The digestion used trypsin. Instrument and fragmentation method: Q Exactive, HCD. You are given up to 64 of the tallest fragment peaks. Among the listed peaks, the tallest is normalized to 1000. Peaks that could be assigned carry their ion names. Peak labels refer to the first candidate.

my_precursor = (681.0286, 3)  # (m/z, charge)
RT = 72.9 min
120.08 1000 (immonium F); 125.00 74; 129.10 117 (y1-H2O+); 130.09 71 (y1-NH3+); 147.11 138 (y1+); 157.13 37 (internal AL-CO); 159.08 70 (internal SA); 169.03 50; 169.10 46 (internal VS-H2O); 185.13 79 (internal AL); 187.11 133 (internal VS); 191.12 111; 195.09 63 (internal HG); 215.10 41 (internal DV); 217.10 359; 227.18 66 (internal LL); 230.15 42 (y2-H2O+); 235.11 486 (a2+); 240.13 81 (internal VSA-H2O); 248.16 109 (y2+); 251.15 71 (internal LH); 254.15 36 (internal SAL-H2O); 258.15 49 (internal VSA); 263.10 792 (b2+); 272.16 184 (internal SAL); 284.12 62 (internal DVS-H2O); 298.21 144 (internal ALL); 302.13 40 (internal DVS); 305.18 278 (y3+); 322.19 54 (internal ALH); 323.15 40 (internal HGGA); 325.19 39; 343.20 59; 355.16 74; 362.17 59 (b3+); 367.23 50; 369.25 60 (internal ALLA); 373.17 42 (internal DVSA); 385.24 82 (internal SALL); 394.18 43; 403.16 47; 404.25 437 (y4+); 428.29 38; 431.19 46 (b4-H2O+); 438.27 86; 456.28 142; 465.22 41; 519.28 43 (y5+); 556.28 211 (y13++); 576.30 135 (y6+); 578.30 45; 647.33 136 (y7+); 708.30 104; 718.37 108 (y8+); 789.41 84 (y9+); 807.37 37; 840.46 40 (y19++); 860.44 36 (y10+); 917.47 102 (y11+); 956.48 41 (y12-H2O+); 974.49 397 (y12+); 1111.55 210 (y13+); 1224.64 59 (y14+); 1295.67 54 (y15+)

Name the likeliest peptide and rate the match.
FDVSALLALHGGAAAAGDVGTK
Confidence: high

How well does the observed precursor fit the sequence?
The calculated m/z equals 681.0286; accordingly, the error equals 0.0 ppm.

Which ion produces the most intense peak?
At m/z 120.08 the ion is immonium F, which denotes the immonium ion of phenylalanine.

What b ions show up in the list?
b2 and b3.